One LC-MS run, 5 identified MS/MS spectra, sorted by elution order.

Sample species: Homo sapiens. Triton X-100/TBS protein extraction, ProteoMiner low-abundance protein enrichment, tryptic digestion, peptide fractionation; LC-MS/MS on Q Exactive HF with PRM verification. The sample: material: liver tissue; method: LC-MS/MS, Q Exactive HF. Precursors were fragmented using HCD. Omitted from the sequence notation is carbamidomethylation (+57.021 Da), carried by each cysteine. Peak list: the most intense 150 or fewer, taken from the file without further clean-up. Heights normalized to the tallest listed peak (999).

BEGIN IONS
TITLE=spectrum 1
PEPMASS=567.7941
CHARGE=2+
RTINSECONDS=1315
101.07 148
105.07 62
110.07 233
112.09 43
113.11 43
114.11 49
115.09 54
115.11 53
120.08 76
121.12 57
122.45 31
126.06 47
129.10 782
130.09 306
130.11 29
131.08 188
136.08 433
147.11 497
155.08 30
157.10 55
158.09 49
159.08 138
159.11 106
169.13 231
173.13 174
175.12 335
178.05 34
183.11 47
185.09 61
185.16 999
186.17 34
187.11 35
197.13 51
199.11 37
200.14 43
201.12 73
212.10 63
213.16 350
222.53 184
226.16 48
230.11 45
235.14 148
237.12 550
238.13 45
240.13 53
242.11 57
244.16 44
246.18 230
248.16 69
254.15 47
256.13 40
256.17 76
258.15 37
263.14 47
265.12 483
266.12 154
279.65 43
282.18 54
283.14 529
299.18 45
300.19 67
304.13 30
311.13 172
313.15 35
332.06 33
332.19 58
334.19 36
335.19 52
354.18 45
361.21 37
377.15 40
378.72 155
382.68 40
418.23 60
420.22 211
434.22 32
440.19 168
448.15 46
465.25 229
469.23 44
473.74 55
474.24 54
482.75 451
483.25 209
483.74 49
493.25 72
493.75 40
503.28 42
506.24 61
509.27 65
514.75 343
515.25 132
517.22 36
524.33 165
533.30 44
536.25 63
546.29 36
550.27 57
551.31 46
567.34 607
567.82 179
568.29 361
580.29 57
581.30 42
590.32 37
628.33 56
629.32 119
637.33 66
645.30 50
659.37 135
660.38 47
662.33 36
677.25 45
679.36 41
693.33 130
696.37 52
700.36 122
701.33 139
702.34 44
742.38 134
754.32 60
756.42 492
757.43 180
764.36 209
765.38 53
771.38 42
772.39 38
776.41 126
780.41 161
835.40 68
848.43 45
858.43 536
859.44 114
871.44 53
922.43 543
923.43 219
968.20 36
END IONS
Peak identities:
- 147.11: y1 +K
- 246.18: y2 +V
- 361.21: y3 +D
- 418.23: y4 +G
- 546.29: y5 +Q
- 693.33: y6 +M(+15.99)
- 764.36: y7 +A
- 382.68: y7²⁺
- 835.40: y8 +A
- 922.43: y9 +S
- 213.16: b2 +VL
- 300.19: b3 +S
- 129.10: y1-H2O
- 130.09: y1-NH3
- 629.32: y6-CH4SO
- 700.36: y7-CH4SO
- 858.43: y9-CH4SO
- 282.18: b3-H2O
- 185.16: a2
- 212.10: internal SAA-H2O
- 230.11: internal SAA
- 377.15: internal SAAM(+15.99)
- 448.15: internal M(+15.99)QGD
- 101.07: imm. Q
- 130.11: y1-H2O 13C
- 186.17: a2 13C
- 859.44: y9-CH4SO 13C
- 923.43: y9 13C
Possible peptides:
1. VLSAAM(+15.99)QGDVK - confident

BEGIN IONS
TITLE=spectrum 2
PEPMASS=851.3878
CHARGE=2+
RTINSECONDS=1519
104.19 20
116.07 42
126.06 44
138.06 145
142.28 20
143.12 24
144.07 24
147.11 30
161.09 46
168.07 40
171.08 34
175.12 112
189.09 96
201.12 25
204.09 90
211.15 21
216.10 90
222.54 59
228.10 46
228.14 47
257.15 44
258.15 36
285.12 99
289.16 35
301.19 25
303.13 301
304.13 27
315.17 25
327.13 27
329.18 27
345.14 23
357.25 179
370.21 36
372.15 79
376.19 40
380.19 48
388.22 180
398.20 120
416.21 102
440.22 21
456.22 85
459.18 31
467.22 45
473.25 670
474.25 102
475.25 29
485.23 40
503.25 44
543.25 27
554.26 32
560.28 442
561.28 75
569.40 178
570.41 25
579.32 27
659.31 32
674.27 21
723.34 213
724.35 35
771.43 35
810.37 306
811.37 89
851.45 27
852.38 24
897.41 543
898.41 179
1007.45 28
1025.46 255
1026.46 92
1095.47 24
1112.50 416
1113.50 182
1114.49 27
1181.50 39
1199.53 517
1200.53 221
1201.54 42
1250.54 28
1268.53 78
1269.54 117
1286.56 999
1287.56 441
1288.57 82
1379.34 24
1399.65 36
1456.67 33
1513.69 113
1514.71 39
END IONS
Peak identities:
- 175.12: y1 +R
- 289.16: y2 +N
- 376.19: y3 +S
- 473.25: y4 +P
- 560.28: y5 +S
- 723.34: y6 +Y
- 810.37: y7 +S
- 897.41: y8 +S
- 1025.46: y9 +Q
- 1112.50: y10 +S
- 1199.53: y11 +S
- 1286.56: y12 +S
- 1399.65: y13 +L
- 1456.67: y14 +G
- 1513.69: y15 +G
- 189.09: b2 +ST
- 303.13: b4 +GG
- 416.21: b5 +L
- 503.25: b6 +S
- 456.22: y4-NH3
- 543.25: y5-NH3
- 1007.45: y9-H2O
- 1095.47: y10-NH3
- 1269.54: y12-NH3
- 171.08: b2-H2O
- 228.10: b3-H2O
- 285.12: b4-H2O
- 398.20: b5-H2O
- 485.23: b6-H2O
- 161.09: a2
- 388.22: a5
- 475.25: a6
- 201.12: internal LS
- 216.10: internal SQ
- 228.14: internal GGL
- 258.15: internal GLS
- 315.17: internal GGLS
- 329.18: internal TGGL
- 304.13: b4 13C
- 474.25: y4 13C
- 561.28: y5 13C
- 724.35: y6 13C
- 811.37: y7 13C
- 898.41: y8 13C
- 1026.46: y9 13C
- 1113.50: y10 13C
- 1200.53: y11 13C
- 1201.54: y11 13C2
- 1287.56: y12 13C
- 1288.57: y12 13C2
Possible peptides:
1. STGGLSSSQSSYSPSNR - confident

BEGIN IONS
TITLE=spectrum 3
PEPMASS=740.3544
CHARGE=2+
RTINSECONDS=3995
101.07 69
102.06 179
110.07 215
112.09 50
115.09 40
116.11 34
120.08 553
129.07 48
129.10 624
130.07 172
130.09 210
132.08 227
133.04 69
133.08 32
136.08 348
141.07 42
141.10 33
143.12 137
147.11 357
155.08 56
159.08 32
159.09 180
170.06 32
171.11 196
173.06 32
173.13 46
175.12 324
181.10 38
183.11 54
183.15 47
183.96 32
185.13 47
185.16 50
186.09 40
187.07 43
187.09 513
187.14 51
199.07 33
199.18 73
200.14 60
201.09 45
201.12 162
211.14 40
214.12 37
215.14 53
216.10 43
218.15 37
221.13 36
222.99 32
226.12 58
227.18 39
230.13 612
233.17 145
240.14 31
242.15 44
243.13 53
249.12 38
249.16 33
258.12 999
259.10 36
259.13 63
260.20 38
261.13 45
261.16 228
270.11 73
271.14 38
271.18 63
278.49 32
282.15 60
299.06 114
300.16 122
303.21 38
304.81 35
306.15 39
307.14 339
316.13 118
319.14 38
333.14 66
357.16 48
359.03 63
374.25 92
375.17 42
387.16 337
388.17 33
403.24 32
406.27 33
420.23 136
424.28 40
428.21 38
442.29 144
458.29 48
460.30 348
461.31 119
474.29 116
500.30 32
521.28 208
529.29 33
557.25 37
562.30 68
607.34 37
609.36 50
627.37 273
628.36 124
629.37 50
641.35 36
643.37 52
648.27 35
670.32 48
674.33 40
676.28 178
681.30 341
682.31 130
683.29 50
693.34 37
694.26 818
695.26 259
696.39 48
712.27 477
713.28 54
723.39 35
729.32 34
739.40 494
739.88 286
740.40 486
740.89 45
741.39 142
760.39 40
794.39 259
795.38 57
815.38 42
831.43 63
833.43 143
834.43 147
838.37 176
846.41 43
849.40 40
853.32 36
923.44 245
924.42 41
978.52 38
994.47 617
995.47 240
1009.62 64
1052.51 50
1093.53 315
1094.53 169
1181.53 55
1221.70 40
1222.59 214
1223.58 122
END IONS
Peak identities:
- 147.11: y1 +K
- 307.14: y2 +C
- 420.23: y3 +L
- 521.28: y4 +T
- 681.30: y5 +C
- 794.39: y6 +I
- 923.44: y7 +E
- 994.47: y8 +A
- 1093.53: y9 +V
- 1222.59: y10 +E
- 258.12: b2 +AW
- 387.16: b3 +E
- 129.10: y1-H2O
- 130.09: y1-NH3
- 230.13: a2
- 282.15: internal EVA-H2O
- 300.16: internal EVA
- 102.06: imm. E
- 133.04: imm. C(cam)
- 159.09: imm. W
- 259.13: b2 13C
- 388.17: b3 13C
- 682.31: y5 13C
- 995.47: y8 13C
- 1094.53: y9 13C
Possible peptides:
1. AWEVAEICTLCK - confident

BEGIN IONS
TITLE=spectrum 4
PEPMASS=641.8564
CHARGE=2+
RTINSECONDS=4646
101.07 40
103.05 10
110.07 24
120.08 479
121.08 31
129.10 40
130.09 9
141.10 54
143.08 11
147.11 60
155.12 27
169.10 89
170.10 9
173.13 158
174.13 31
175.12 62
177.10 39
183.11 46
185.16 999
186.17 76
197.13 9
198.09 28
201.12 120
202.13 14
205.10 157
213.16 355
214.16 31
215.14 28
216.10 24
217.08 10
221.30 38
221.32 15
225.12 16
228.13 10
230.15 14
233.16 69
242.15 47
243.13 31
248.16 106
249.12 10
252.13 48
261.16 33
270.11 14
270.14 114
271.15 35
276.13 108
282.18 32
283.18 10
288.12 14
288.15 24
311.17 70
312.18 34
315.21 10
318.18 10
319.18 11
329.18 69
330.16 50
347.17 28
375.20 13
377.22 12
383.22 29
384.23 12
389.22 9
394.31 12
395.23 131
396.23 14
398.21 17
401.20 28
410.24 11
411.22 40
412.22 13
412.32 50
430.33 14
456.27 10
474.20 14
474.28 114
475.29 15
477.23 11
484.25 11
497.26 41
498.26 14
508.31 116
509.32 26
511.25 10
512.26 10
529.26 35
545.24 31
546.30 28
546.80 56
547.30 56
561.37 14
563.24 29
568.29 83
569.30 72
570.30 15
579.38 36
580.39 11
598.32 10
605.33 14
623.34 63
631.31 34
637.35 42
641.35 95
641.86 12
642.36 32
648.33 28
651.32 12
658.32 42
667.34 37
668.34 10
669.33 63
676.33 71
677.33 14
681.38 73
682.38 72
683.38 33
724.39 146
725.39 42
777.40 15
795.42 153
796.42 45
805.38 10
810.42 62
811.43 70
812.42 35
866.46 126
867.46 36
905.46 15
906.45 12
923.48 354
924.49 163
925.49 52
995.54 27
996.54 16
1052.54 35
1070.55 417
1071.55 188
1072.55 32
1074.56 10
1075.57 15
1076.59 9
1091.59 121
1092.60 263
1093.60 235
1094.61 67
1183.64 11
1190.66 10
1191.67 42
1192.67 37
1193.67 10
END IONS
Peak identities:
- 147.11: y1 +K
- 248.16: y2 +T
- 395.23: y3 +F
- 508.31: y4 +L
- 637.35: y5 +E
- 724.39: y6 +S
- 795.42: y7 +A
- 866.46: y8 +A
- 923.48: y9 +G
- 1070.55: y10 +F
- 1183.64: y11 +I
- 213.16: b2 +VI
- 129.10: y1-H2O
- 130.09: y1-NH3
- 230.15: y2-H2O
- 377.22: y3-H2O
- 1052.54: y10-H2O
- 185.16: a2
- 641.86: p²⁺
- 143.08: internal AA
- 177.10: internal FG-CO
- 205.10: internal FG
- 215.14: internal EL-CO
- 217.08: internal SE
- 225.12: internal EL-H2O
- 233.16: internal IF-CO
- 243.13: internal EL
- 249.12: internal FT
- 261.16: internal IF
- 276.13: internal FGA
- 288.12: internal ASE
- 318.18: internal IFG
- 330.16: internal SEL
- 347.17: internal FGAA
- 389.22: internal IFGA
- 401.20: internal ASEL
- 477.23: internal SELF
- 120.08: imm. F
- 121.08: imm. F 13C
- 186.17: a2 13C
- 214.16: b2 13C
- 396.23: y3 13C
- 509.32: y4 13C
- 725.39: y6 13C
- 796.42: y7 13C
- 867.46: y8 13C
- 924.49: y9 13C
- 925.49: y9 13C2
- 1071.55: y10 13C
- 1072.55: y10 13C2
Possible peptides:
1. VIFGAASELFTK - confident

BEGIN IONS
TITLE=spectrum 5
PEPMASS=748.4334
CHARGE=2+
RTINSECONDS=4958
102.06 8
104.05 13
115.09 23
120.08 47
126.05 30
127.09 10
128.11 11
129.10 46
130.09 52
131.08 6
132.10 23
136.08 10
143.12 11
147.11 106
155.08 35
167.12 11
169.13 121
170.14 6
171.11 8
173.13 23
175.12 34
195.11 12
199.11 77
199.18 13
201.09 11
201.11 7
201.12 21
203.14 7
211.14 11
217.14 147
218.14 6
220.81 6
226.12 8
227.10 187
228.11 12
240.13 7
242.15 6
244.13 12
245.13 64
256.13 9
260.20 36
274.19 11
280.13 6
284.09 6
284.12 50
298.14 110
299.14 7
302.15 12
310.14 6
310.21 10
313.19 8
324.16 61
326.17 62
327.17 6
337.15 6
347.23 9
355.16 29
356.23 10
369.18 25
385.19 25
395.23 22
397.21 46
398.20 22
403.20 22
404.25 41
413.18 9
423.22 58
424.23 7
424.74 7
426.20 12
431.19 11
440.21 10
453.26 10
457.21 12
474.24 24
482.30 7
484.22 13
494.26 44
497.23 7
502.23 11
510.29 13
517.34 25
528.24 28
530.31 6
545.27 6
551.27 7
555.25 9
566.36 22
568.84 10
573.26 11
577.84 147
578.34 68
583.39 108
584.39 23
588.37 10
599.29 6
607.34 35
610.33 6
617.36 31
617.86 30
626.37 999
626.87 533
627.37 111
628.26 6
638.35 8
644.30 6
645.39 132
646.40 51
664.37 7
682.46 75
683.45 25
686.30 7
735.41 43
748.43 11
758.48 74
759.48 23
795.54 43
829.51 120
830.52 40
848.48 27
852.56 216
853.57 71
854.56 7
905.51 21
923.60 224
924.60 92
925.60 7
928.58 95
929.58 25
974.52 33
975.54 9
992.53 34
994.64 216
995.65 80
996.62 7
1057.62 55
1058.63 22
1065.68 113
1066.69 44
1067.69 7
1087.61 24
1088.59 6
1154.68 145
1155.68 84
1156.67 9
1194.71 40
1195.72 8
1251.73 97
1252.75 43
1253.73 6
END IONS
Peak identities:
- 147.11: y1 +K
- 260.20: y2 +I
- 347.23: y3 +S
- 404.25: y4 +G
- 517.34: y5 +L
- 588.37: y6 +A
- 645.39: y7 +G
- 758.48: y8 +I
- 829.51: y9 +A
- 928.58: y10 +V
- 1057.62: y11 +E
- 1154.68: y12 +P
- 577.84: y12²⁺
- 1251.73: y13 +P
- 626.37: y13²⁺
- 245.13: b2 +IM
- 129.10: y1-H2O
- 130.09: y1-NH3
- 568.84: y12-H2O²⁺
- 617.36: y13-H2O²⁺
- 217.14: a2
- 748.43: p²⁺
- 143.12: internal VA-CO
- 167.12: internal PP-CO
- 171.11: internal VA
- 173.13: internal SI-CO
- 195.11: internal PP
- 199.11: internal PE-CO
- 201.12: internal SI
- 227.10: internal PE
- 242.15: internal AIG
- 313.19: internal AIGA
- 324.16: internal PPE
- 326.17: internal PEV
- 397.21: internal PEVA
- 423.22: internal PPEV
- 494.26: internal PPEVA
- 510.29: internal PEVAI
- 607.34: internal PPEVAI
- 102.06: imm. E
- 104.05: imm. M
- 218.14: a2 13C
- 228.11: internal PE 13C
- 424.23: internal PPEV 13C
- 578.34: y12²⁺ 13C
- 617.86: y13-H2O²⁺ 13C
- 626.87: y13²⁺ 13C
- 627.37: y13²⁺ 13C2
- 646.40: y7 13C
- 759.48: y8 13C
- 830.52: y9 13C
- 929.58: y10 13C
- 1058.63: y11 13C
- 1155.68: y12 13C
Possible peptides:
1. IMPPEVAIGALGSIK - confident
Likely also present: FGPEAAAGLVPLVVR, 2+, precursor 748.43. Ions: y1 175.12, y2 274.19, b3 302.15, b4 431.19, b5 502.23, b6 573.26, y5 583.39, y6 682.46, y7 795.54, y8 852.56, y9 923.60, y10 994.64, y11 1065.68, y12 1194.71